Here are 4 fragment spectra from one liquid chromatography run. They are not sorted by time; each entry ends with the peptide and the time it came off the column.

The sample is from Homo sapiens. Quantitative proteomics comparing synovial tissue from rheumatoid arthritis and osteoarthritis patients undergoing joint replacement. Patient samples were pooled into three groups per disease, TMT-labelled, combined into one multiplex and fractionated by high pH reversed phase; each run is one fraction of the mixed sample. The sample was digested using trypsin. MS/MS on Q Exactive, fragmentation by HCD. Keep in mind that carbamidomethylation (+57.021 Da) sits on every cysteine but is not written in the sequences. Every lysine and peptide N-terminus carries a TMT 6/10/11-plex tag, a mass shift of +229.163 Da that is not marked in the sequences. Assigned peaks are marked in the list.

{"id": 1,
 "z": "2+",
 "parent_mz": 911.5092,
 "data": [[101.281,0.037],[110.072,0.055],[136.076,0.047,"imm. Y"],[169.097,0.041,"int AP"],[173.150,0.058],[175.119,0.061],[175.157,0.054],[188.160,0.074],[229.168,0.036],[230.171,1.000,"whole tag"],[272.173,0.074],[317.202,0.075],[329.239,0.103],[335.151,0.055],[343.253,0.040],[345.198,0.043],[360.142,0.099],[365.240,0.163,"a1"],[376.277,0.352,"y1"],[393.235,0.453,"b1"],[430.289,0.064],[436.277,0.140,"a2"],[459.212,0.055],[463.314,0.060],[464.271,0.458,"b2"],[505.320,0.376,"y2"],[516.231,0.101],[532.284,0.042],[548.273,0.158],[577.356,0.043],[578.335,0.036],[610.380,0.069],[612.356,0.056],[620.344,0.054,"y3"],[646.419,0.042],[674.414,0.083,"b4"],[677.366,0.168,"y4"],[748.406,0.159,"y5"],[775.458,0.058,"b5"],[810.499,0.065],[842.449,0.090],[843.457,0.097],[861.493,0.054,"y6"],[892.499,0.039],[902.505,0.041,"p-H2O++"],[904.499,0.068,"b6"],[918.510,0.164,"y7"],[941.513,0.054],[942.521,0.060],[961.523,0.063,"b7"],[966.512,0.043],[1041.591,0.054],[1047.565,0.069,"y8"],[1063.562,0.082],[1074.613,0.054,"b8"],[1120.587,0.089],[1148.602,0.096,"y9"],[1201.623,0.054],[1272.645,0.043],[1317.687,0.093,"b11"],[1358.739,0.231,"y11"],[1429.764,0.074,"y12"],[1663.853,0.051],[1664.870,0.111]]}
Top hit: YAPLTEGLAGDEK
P(correct): 99%
Recorded at 35.0 min

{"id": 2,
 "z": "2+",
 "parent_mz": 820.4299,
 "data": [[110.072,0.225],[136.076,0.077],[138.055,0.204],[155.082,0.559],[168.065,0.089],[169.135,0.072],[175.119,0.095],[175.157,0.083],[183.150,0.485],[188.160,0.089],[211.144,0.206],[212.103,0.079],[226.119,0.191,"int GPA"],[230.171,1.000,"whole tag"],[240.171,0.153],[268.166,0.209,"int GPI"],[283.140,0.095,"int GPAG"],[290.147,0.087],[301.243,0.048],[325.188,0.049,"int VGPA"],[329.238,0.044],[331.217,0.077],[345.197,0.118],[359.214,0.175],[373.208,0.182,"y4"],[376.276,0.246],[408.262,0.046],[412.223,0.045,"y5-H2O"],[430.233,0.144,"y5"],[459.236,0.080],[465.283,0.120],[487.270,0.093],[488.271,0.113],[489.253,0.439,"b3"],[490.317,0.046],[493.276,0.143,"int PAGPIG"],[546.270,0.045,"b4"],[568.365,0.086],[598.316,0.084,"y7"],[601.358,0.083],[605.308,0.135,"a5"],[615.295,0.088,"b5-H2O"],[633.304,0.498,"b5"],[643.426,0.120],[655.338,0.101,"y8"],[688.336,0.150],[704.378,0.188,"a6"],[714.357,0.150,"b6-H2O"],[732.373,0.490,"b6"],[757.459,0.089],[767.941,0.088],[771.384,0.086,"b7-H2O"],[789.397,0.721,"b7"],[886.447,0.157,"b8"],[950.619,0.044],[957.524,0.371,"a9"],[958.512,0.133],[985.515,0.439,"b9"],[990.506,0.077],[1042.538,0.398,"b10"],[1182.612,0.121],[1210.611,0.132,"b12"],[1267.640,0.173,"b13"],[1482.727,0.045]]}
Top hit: GSDGSVGPVGPAGPIGS
P(correct): 99%
Recorded at 27.9 min

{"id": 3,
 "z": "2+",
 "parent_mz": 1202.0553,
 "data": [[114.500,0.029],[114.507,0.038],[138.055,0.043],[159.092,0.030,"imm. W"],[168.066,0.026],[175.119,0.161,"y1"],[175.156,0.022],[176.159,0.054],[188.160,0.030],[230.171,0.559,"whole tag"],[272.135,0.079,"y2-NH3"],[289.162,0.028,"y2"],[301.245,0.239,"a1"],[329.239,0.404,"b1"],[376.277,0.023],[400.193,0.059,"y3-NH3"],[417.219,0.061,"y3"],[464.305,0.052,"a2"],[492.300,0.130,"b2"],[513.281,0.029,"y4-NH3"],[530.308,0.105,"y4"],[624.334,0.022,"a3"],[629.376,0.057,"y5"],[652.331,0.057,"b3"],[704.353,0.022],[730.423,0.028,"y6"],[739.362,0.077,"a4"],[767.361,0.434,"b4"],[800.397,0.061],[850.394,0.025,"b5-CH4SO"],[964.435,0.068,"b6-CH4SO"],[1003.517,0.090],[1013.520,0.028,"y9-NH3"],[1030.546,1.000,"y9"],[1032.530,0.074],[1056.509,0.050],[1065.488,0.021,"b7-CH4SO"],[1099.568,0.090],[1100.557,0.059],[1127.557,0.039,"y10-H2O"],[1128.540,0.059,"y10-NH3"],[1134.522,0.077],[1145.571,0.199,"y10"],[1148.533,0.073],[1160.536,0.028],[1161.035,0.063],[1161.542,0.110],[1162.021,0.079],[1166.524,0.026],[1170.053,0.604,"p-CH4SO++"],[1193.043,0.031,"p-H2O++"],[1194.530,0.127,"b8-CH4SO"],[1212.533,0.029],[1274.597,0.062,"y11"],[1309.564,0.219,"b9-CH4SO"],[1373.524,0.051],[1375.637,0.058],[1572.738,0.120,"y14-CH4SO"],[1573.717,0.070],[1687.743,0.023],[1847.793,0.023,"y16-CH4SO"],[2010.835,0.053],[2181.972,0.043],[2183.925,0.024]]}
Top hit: VYCDM[Oxidation]NTEN[Deamidated]GGWTVIQNR
P(correct): 99%
Recorded at 33.8 min

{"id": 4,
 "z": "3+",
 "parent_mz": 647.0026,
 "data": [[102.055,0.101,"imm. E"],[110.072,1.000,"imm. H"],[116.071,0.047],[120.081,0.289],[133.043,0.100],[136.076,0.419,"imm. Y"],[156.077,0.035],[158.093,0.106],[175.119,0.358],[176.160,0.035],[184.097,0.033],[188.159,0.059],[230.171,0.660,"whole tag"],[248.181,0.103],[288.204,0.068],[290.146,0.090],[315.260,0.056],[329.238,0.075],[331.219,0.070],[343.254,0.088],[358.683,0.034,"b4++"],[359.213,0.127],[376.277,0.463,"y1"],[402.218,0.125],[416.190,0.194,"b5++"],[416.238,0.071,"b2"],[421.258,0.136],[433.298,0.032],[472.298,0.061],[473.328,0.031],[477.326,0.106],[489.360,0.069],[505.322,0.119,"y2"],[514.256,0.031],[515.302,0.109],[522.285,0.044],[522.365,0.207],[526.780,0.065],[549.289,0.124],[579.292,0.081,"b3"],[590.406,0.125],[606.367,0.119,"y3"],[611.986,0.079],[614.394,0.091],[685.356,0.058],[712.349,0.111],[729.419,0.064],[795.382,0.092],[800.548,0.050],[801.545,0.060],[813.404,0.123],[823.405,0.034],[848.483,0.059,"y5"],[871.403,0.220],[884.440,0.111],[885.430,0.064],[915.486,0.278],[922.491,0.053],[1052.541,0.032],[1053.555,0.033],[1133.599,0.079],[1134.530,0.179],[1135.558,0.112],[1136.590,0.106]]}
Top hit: ADYHDLM[Oxidation]EITEK
P(correct): 99%
Recorded at 33.8 min